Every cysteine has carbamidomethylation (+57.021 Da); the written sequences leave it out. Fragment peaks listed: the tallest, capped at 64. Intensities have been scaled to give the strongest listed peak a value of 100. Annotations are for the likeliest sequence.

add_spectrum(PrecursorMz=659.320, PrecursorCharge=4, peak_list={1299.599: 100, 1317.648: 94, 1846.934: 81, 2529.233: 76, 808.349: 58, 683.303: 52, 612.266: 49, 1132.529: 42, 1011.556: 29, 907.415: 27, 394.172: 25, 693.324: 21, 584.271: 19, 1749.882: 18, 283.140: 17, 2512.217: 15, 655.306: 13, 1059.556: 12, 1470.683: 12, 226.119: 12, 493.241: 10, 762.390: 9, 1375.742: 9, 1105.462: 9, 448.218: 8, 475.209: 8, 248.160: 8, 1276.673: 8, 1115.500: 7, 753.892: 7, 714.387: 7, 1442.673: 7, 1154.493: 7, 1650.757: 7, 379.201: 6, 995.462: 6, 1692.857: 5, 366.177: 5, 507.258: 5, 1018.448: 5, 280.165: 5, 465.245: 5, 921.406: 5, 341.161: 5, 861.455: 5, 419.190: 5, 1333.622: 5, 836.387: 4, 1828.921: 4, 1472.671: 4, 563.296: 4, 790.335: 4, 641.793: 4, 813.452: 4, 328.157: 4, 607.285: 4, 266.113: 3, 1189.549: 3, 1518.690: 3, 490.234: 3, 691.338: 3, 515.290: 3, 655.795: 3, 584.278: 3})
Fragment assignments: -
Proposed peptides: no confident match
Precursor neutral mass: 2633.251 Da

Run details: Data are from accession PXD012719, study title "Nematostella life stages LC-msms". The specimen is from Nematostella vectensis. Peptides were generated by digestion with trypsin. Spectrometer: Q Exactive. Peaks come from MaxQuant's processed lists, in which most multiply charged fragments are given as 1+.